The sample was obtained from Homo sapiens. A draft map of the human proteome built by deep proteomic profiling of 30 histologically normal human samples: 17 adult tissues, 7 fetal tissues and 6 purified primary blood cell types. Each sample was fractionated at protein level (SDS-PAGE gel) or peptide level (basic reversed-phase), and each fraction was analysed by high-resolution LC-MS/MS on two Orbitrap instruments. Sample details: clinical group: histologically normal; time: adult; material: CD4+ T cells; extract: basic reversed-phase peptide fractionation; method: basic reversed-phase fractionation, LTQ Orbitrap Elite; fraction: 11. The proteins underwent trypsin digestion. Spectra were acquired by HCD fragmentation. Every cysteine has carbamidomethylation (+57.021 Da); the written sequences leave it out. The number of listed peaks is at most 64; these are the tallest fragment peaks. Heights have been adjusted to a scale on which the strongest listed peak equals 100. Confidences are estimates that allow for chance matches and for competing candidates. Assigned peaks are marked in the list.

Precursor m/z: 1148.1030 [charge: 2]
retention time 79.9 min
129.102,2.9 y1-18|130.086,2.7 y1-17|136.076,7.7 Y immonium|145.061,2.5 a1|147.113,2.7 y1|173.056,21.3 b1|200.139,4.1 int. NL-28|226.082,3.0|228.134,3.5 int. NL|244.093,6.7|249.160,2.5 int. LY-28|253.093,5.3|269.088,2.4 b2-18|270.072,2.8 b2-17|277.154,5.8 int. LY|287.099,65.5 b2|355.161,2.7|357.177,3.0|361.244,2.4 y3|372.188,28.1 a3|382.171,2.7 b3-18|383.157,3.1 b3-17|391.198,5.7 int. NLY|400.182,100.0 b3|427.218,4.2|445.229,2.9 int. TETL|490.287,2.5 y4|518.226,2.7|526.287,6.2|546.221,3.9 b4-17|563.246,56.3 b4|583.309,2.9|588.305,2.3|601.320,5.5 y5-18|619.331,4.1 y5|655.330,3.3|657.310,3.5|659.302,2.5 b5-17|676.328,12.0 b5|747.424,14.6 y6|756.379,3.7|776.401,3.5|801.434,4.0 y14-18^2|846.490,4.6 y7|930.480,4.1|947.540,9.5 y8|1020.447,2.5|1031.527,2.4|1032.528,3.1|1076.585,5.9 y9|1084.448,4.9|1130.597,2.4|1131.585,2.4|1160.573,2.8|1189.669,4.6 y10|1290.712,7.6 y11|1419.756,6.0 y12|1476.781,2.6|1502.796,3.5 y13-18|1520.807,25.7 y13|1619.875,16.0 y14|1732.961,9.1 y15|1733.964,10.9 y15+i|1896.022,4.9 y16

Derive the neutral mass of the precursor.
2294.191 Da [(m/z − 1.00728) × 2].

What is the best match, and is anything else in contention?
[Carbamyl]-ENLYLVTETLETVKEETLK (firm)